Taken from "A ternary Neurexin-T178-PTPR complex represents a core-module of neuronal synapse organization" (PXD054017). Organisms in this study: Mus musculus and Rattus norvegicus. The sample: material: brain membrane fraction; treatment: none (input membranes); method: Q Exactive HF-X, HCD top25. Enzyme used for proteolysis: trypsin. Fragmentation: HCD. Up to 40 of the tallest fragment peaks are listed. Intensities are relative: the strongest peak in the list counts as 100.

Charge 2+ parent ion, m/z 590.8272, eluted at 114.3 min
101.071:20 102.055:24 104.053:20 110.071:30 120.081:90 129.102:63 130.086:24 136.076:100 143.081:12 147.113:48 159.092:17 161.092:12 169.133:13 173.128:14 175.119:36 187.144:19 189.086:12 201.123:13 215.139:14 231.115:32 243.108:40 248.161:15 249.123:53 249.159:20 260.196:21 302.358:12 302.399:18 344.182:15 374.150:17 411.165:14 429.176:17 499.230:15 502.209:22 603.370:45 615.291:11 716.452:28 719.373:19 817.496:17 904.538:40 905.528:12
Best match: EFSTLTELLK (99%)
Theoretical neutral mass: 1179.6387 Da
Share of listed intensity explained: 45%
Backbone bonds with an ion: 6 of 9
Observed mass: 1179.640 Da
Order not shown by the fragments: E1-F2, T6-L8
Identified fragments: 102.06 [a1+], 120.08 [immonium F], 129.10 [y1-H2O+], 130.09 [y1-NH3+], 147.11 [y1+], 249.12 [a2+], 260.20 [y2+], 344.18 [int LTE], 603.37 [y5+], 716.45 [y6+], 817.50 [y7+], 904.54 [y8+], 905.53 [y8+ iso1]